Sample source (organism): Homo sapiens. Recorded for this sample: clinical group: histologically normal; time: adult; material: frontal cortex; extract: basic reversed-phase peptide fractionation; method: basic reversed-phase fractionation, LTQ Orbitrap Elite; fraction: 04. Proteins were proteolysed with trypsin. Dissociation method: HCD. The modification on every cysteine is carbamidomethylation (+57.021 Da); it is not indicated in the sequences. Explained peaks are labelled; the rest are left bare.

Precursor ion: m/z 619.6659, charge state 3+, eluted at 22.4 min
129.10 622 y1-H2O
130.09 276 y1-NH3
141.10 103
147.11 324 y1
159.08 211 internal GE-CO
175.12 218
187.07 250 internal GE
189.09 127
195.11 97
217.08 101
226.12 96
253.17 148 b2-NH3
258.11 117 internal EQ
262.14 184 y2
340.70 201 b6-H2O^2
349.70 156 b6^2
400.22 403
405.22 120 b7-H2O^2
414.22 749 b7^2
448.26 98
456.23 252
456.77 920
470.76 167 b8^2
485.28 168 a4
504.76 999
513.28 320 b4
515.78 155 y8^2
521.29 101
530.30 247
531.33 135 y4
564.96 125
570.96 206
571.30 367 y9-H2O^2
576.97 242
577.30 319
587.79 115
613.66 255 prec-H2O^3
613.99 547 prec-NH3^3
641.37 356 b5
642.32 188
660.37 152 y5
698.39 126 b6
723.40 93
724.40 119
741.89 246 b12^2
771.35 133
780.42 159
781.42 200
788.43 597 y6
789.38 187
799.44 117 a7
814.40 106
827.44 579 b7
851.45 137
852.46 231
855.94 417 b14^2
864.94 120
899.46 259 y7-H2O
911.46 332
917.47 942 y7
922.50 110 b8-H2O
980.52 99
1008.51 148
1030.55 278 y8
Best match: IRNEKGEIEQERIDK (moderate); or IRNEKGEIEQERLDK (very low)
Measured neutral mass: 1855.976 Da